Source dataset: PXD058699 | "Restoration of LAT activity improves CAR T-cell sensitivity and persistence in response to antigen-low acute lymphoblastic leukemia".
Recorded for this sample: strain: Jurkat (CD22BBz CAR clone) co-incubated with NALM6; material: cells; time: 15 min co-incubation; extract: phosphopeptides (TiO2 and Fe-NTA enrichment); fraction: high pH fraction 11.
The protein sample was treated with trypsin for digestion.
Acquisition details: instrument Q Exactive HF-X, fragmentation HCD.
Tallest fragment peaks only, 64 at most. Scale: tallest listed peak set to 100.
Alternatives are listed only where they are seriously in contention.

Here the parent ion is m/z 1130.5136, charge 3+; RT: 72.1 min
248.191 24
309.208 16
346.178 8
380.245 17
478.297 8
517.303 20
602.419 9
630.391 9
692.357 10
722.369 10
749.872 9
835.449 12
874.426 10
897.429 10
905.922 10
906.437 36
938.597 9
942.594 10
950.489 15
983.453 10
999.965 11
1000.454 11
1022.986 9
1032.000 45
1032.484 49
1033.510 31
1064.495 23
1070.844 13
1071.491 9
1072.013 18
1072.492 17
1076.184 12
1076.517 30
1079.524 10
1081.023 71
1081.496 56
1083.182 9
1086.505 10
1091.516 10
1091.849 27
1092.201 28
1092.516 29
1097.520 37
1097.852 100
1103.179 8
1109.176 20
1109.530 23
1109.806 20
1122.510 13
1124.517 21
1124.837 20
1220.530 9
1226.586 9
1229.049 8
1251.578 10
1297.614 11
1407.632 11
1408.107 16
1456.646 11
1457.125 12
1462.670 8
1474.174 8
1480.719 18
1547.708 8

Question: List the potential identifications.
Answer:
* TPFK[Label:2H(4)]DEIDEFANS[Phospho]PSEDK[Label:2H(4)]EESM[Oxidation]EIHATGK[Label:2H(4)] - 0.95

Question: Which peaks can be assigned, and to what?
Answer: 309.21 y3, 380.25 y4, 517.30 y5, 630.39 y6, 1251.58 y11, 692.36 y12 2+, 749.87 y13 2+, 906.44 y16 2+, 1220.53 y21 2+, 346.18 b3, 478.30 b4, 722.37 b6, 835.45 b7, 950.49 b8, 1079.52 b9, 1226.59 b10, 1297.61 b11, 1229.05 y22-H3PO4 2+, 1407.63 y25-H3PO4 2+, 897.43 b16-H3PO4 2+, 1097.85 p-H3PO4 3+, 1109.18 p-CH4SO 3+, 1124.52 p-H2O 3+, 1124.84 p-NH3 3+

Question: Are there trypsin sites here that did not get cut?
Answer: It has none.

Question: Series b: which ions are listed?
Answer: b3, b4, b6, b7, b8, b9, b10 and b11.